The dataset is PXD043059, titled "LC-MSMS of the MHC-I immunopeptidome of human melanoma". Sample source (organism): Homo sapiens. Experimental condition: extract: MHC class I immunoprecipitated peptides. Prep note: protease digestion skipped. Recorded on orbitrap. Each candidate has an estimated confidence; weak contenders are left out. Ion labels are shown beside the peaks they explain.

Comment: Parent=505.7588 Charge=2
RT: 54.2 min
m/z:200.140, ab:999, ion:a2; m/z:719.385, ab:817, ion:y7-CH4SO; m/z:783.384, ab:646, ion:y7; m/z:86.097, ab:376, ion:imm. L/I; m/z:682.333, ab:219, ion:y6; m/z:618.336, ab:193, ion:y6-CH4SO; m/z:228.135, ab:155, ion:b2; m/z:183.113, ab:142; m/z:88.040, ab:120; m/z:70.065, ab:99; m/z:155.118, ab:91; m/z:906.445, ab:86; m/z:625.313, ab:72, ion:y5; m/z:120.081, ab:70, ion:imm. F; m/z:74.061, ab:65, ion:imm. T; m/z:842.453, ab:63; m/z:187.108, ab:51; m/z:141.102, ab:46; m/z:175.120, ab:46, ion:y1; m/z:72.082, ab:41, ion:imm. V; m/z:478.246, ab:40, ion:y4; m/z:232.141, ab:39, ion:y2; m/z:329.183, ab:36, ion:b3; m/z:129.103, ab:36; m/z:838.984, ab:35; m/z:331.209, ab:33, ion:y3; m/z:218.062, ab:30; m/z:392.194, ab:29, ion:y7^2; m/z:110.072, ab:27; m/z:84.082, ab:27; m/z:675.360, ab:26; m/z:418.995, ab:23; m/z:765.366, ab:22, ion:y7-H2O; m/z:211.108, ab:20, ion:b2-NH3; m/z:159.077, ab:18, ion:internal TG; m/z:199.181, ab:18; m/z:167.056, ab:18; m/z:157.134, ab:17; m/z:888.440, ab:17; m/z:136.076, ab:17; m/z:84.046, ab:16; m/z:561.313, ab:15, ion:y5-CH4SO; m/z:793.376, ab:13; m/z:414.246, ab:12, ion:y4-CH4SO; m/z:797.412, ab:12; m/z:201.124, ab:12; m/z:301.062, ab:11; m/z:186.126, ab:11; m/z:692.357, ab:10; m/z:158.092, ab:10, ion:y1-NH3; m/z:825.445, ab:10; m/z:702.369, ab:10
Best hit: NITGFM(+15.99)VGR (99%)
Modifications: oxidation on M6
Chemical formula: C43H71N13O13S
Theoretical neutral mass: 1009.5015 Da
Protein match: Methylcrotonoyl-CoA carboxylase beta chain, mitochondrial (MCCC2, Q9HCC0)
Observed mass: 1009.503 Da